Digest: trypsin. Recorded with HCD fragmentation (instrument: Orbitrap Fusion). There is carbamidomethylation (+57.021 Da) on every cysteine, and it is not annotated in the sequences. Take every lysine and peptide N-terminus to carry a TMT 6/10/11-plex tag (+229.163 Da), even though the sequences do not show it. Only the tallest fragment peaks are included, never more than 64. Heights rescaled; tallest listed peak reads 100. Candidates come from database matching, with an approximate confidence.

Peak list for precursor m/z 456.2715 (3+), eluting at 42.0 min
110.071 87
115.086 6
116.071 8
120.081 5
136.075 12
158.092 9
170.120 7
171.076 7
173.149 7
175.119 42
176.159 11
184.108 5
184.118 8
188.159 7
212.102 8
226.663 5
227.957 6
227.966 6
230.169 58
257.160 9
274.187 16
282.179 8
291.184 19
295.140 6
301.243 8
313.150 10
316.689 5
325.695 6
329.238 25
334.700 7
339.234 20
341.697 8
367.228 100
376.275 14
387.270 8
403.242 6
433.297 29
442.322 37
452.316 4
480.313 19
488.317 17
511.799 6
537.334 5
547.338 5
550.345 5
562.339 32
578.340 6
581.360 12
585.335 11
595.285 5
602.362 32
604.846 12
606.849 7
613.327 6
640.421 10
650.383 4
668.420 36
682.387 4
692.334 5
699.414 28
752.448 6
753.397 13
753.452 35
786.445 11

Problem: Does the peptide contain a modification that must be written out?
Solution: No, nothing to report.

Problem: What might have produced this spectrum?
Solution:
#1 HITSPNTIVR (99%)

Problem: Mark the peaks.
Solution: 175.119 (y1), 274.187 (y2), 387.270 (y3), 488.317 (y4), 602.362 (y5), 699.414 (y6), 786.445 (y7), 367.228 (b1), 184.118 (b1++), 480.313 (b2), 581.360 (b3), 291.184 (b3++), 334.700 (b4++), 158.092 (y1-NH3), 257.160 (y2-NH3), 585.335 (y5-NH3), 682.387 (y6-NH3), 341.697 (y6-NH3++), 282.179 (b3-H2O++), 650.383 (b4-H2O), 325.695 (b4-H2O++), 339.234 (a1), 452.316 (a2), 184.108 (int(PN-CO)), 212.102 (int(PN)), 295.140 (int(PNT-H2O)), 313.150 (int(PNT)), 110.071 (immonium H), 230.169 (intact tag)

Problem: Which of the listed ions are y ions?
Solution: y1, y2, y3, y4, y5, y6 and y7.

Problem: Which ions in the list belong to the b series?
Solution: b1, b2, b3 and b4.

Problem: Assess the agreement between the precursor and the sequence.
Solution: Error in ppm: -0.3 (calculated m/z 456.2717).